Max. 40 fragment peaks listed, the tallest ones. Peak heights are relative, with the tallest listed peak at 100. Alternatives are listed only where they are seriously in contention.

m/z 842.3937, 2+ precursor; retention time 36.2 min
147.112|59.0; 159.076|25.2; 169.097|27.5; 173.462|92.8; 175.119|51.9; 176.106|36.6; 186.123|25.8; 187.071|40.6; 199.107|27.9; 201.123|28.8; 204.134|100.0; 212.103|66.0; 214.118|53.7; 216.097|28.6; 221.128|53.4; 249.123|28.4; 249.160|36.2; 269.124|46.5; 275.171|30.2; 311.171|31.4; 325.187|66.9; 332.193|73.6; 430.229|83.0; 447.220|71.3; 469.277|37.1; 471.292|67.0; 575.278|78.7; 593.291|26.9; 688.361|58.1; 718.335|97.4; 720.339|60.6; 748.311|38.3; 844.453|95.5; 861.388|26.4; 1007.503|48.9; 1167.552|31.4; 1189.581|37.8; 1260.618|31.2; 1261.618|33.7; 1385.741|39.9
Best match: FTPGNC(cam)YGVIGAN(deam)GAGK (0.99)
Formula: C73H110N20O24S
Theoretical neutral mass: 1682.7723 Da
Share of listed intensity explained: 47%
Measured neutral mass: 1682.773 Da
Labelled peaks: 147.112 (y1), 204.134 (y2), 275.171 (y3), 332.193 (y4), 447.220 (y5), 575.278 (y7), 688.361 (y8), 844.453 (y10), 1167.552 (y12), 718.335 (y15++), 249.123 (b2), 186.123 (y2-H2O), 221.128 (a2), 159.076 (internal AN(deam)-CO), 187.071 (internal AN(deam)), 199.107 (internal TP), 269.124 (internal PGN)

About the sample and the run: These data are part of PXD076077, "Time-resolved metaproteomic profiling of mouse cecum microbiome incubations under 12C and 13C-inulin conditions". Cecal microbial cells incubated anaerobically at 37 °C in 10-fold diluted Gifu medium with 4 g/l inulin or U-13C-inulin; proteins trypsin-digested; label-free DDA LC-MS/MS on Orbitrap Fusion. Protease for the digest: trypsin. For these measurements the instrument was Orbitrap Fusion and fragmentation was done by HCD.